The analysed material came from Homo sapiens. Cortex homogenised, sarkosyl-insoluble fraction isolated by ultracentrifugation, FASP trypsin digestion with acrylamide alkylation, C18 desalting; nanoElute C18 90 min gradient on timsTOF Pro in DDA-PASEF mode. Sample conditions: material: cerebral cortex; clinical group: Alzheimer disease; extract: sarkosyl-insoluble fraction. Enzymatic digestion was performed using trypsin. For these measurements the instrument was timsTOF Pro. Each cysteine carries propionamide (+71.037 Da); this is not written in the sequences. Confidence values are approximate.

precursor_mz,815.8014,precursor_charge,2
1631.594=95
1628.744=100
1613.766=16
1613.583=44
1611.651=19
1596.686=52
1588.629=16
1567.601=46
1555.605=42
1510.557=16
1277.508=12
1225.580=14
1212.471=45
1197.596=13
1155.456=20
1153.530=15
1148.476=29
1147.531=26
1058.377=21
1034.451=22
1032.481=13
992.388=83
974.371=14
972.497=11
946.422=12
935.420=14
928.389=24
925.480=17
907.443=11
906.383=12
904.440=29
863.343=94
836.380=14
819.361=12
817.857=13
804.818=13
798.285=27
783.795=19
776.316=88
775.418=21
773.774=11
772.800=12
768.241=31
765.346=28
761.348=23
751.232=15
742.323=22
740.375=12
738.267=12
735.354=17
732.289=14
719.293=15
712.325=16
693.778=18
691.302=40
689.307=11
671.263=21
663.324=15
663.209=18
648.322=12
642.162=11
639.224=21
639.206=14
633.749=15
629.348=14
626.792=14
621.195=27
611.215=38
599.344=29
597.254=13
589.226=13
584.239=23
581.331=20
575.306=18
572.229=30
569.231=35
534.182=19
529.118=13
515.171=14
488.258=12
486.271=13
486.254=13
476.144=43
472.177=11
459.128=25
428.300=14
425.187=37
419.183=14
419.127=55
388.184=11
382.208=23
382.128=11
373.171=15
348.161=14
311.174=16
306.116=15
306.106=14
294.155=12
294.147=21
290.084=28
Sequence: CDEGYESGFM[Oxidation]MM[Oxidation]K (moderate); else CDEGYESGFMM[Oxidation]M[Oxidation]K (very weak); else CDEGYESGFM[Oxidation]M[Oxidation]MK (very weak)
Organism: Homo sapiens
Precursor neutral mass: 1629.588 Da
Peak identities for the first candidate:
- 294.15: y2
- 425.19: y3
- 572.23: y4
- 719.29: y5
- 776.32: y6
- 863.34: y7
- 992.39: y8
- 1155.46: y9
- 1212.47: y10
- 671.26: y11^2
- 290.08: b2
- 419.13: b3
- 476.14: b4
- 639.21: b5
- 768.24: b6
- 928.39: y8-CH4SO
- 974.37: y8-H2O
- 569.23: y9-H2O^2
- 1148.48: y10-CH4SO
- 621.20: b5-H2O
- 611.22: a5
- 783.80: p-CH4SO^2